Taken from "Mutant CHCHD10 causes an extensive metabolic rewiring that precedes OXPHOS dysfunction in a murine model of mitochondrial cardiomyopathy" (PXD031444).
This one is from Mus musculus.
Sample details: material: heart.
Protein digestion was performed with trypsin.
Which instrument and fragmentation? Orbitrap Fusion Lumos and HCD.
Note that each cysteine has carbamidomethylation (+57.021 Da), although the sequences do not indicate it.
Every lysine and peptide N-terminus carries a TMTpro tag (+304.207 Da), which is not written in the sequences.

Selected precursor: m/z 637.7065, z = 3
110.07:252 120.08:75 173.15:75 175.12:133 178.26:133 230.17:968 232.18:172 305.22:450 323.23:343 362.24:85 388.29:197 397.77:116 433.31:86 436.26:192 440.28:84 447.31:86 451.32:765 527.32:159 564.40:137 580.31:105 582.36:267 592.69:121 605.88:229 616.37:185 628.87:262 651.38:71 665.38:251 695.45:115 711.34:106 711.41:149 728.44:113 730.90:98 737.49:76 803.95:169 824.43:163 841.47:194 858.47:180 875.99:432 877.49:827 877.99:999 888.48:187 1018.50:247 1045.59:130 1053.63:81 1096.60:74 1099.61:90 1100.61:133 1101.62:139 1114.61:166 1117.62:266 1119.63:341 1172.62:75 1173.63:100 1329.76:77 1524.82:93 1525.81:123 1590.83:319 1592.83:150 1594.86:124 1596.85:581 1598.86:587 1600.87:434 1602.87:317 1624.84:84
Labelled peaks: 120.08 -> imm(F) | 305.22 -> cleaved tag | 362.24 -> b1 | 397.77 -> b2^2 | 433.31 -> y1-H2O | 447.31 -> b3^2 | 451.32 -> y1 | 527.32 -> b4^2 | 582.36 -> y2 | 665.38 -> b6^2 | 711.41 -> y3 | 730.90 -> b7^2 | 858.47 -> y4 | 1018.50 -> y5 | 1329.76 -> b6
Match: GKVCFEMK (prob. 99%)
Formula: C67[13C]21H146N14[15N]6O21S2
Theoretical neutral mass: 1910.0939 Da
Matched intensity: 21%
Source protein: Heterogeneous nuclear ribonucleoprotein U (Hnrnpu, Q8VEK3)
Position in protein: 308-315
Measured neutral mass: 1910.098 Da
Order not fixed by the main ion series: none